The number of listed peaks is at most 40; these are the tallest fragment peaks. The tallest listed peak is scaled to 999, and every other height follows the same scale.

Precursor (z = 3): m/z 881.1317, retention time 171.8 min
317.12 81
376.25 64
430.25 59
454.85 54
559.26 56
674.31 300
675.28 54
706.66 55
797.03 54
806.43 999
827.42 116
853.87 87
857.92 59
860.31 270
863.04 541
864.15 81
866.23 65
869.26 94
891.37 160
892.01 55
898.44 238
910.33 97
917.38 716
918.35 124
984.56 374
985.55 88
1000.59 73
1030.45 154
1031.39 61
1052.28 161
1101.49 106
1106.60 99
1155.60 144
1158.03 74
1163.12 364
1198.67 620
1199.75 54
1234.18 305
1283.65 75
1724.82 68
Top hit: [TMT6plex]-VALQDAASGLQEQALGWDELAAR - near certain
Chemical formula: C112[13C]4H186N31[15N]O38
Precursor mass error: +0.8 ppm
Explained intensity: 85%
Bonds covered: 15 of 22
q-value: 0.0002
Protein: Multimerin-2 (MMRN2, Q9H8L6)
Protein's organism: Homo sapiens
Neutral mass: 2640.373 Da
Labelled peaks: y3 (317.12); y4 (430.25); y5 (559.26); y6 (674.31); y6 iso1 (675.28); b12 2+ (706.66); b14 2+ (806.43); b6 (827.42); b15-H2O 2+ (853.87); y7 (860.31); b15 2+ (863.04); b16 2+ (891.37); b7 (898.44); y8 (917.38); y8 iso1 (918.35); b17 2+ (984.56); y9 (1030.45); y9 iso1 (1031.39); y10 (1101.49); b19 2+ (1106.60); b10 (1155.60); b20 2+ (1163.12); b21 2+ (1198.67); b22 2+ (1234.18); b11 (1283.65); b15 (1724.82)

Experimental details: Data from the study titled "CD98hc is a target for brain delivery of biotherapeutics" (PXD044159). Species of origin: Homo sapiens. The enzyme used for digestion was trypsin. Instrument and fragmentation method: Orbitrap Fusion, CID. Fragment m/z values are accurate only to about 0.5.